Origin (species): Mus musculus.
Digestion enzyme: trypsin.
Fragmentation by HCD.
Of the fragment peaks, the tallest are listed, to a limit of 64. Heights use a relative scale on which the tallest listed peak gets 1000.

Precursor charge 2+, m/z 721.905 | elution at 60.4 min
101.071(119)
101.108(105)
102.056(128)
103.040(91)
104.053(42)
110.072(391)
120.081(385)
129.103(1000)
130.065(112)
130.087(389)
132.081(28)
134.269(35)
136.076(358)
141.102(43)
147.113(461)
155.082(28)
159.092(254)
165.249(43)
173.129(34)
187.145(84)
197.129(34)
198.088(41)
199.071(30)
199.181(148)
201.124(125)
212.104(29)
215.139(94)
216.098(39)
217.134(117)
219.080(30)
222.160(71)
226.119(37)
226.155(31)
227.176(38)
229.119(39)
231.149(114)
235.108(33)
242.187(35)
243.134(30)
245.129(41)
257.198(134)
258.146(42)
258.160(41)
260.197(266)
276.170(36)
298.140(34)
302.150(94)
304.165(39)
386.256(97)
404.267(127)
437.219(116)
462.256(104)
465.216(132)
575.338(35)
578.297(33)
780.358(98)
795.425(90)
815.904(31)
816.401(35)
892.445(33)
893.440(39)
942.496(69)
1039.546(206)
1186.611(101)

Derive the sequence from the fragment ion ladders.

The neutral mass calculated from the precursor m/z 721.905 and charge 2+ is 1441.795 Da.

y series (read from the C-terminus; start 19.018, water plus a proton):
y1 147.113: +128.095 = K
y2 260.197: +113.084 = L/I
y4 462.256: +202.059 = a gap that could be A + M, or D + S
y5 575.338: +113.082 = L/I
y7 795.425: +220.087 = a gap that could be G + Y
y8 942.496: +147.071 = F
y9 1039.546: +97.050 = P
y10 1186.611: +147.065 = F
The last y ion falls 256.19 short of MH+, which corresponds to a mass that would fit K + K

b-ion ladder, read starting at the N-terminus, from a single proton (1.007):
b2 257.198: +256.191 = a mass that would fit K + K
b3 404.267: +147.069 = F

So far the sequence reads [gap 256.191]FPF[gap 220.087]L[gap 202.059]LK, with masses in place of the unread parts. Mass does not tell L from I, so L stands for either.

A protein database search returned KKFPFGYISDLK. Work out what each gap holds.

KK accounts for the 256.191 gap (calc. 256.190).
GY accounts for the 220.087 gap (calc. 220.085).
SD accounts for the 202.059 gap (calc. 202.059).
Its calculated mass is 1441.797 Da, and the precursor gives 1441.795.

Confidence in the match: 0.99
Annotation:
129.103: y1-H2O
147.113: y1
130.087: y1-NH3
120.081: imm. F
136.076: imm. Y
260.197: y2
1039.546: y9
257.198: b2
465.216: internal PFGY
404.267: b3
201.124: internal IS
217.134: internal FP-CO
101.108: a1
462.256: y4
1186.611: y10
386.256: b3-H2O
302.150: internal PFG
795.425: y7
942.496: y8
245.129: internal FP
229.119: internal DL
276.170: internal KF
575.338: y5
242.187: y2-H2O
173.129: internal IS-CO
578.297: internal PFGYI